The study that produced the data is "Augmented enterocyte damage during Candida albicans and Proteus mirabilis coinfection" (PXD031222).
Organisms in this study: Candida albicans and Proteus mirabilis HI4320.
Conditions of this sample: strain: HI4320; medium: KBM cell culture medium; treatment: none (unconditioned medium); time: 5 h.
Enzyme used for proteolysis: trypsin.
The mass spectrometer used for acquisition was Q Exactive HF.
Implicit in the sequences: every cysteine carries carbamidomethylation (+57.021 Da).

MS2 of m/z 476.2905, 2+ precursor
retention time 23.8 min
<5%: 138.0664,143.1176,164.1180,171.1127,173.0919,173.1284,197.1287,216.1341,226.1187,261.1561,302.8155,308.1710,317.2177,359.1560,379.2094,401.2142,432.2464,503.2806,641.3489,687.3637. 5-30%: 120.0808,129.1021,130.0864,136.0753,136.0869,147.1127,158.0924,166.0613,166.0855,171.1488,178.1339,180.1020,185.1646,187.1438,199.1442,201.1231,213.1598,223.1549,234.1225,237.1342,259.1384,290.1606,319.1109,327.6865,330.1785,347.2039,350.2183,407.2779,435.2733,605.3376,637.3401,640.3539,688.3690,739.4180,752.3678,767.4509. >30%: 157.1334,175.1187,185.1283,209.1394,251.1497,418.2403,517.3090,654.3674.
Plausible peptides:
#1 ALLHVAATR [0.99]
Calculated monoisotopic mass: 950.5661 Da
Intensity explained: 67%
Cleavages seen: 6 of 8
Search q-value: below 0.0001
Protein's organism: Proteus mirabilis
Measured neutral mass: 950.566 Da
Residues whose order the peaks leave open: A1-L2, A7-T8
Explained peaks: internal VA-28 = 143.1176, a2 = 157.1334, y1-17 = 158.0924, internal VA = 171.1127, internal AT = 173.0919, y1 = 175.1187, b2 = 185.1283, internal HV-28 = 209.1394, internal LH-28 = 223.1549, internal HV = 237.1342, internal LH = 251.1497, y2-17 = 259.1384, internal HVA = 308.1710, y6^2+ = 327.6865, y3-17 = 330.1785, y3 = 347.2039, internal LHV = 350.2183, internal HVAA = 379.2094, y4-17 = 401.2142, a4 = 407.2779, y4 = 418.2403, b4 = 435.2733, y5 = 517.3090, y6-17 = 637.3401, y6 = 654.3674, y7 = 767.4509